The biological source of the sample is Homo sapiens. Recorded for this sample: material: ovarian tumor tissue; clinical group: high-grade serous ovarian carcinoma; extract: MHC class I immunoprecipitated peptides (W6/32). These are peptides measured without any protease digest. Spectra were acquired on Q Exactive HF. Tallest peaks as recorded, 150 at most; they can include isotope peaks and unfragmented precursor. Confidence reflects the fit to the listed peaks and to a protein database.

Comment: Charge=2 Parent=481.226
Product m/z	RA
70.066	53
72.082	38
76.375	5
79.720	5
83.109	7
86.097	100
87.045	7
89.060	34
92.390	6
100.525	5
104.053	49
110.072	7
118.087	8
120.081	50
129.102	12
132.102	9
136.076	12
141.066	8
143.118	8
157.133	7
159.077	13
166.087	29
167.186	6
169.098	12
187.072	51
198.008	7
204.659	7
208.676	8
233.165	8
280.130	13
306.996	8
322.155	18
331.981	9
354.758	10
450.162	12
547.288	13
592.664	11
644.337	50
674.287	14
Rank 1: GEMPPGLNF
Certainty: 99%
Modifications: none
Elemental formula: C43H64N10O13S
Taxon: Homo sapiens
Neutral mass: 960.437 Da
Peak labels: immonium L/I 86.097; immonium P 70.066; b2 187.072; immonium F 120.081; y6 644.337; immonium M 104.053; y1 166.087; y2 280.130; y5 547.288; a2 159.077